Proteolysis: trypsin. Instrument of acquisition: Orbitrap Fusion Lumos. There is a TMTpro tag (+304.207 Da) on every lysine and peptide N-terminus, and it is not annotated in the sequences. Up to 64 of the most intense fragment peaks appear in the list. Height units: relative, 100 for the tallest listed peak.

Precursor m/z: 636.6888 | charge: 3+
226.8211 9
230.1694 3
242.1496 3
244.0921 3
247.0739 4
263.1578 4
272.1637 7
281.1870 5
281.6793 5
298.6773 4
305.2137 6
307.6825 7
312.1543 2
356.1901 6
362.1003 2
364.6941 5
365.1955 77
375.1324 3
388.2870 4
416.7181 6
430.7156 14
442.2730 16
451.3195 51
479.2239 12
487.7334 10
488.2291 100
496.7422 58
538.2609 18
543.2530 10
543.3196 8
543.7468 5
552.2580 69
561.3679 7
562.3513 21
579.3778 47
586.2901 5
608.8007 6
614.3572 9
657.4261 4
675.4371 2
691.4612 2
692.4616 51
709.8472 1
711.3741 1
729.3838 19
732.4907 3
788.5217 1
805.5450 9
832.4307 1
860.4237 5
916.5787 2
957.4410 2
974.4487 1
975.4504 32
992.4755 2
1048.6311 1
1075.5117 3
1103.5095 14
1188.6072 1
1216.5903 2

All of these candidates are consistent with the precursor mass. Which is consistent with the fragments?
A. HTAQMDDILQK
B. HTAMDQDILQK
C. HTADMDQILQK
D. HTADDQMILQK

Choice C (HTADMDQILQK). Looking at matched b and y ions, we get 14 for A, 17 for B, 20 for C and 15 for D.

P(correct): 99%
Fragment annotation: y1 +K at 451.3195, y2 +Q at 579.3778, y3 +L at 692.4616, y4 +I at 805.5450, y6 +DQ at 1048.6311, b1 +H at 442.2730, b2 +T at 543.3196, b2^2+ at 272.1637, b3 +A at 614.3572, b3^2+ at 307.6825, b4 +D at 729.3838, b4^2+ at 365.1955, b5 +M at 860.4237, b5^2+ at 430.7156, b6 +D at 975.4504, b6^2+ at 488.2291, b7 +Q at 1103.5095, b7^2+ at 552.2580, b8 +I at 1216.5903, b8^2+ at 608.8007, y2-18 at 561.3679, y2-17 at 562.3513, y2-17^2+ at 281.6793, y3-17 at 675.4371, y4-17 at 788.5217, y5-17 at 916.5787, b2-18^2+ at 263.1578, b3-18^2+ at 298.6773, b4-18 at 711.3741, b4-18^2+ at 356.1901, b6-18 at 957.4410, b6-18^2+ at 479.2239, b7-18^2+ at 543.2530, b7-17^2+ at 543.7468, a5 at 832.4307, a7 at 1075.5117, int(QI) at 242.1496, int(DQ) at 244.0921, int(DM) at 247.0739, int(DMD) at 362.1003, int(MDQ) at 375.1324, tag ion at 305.2137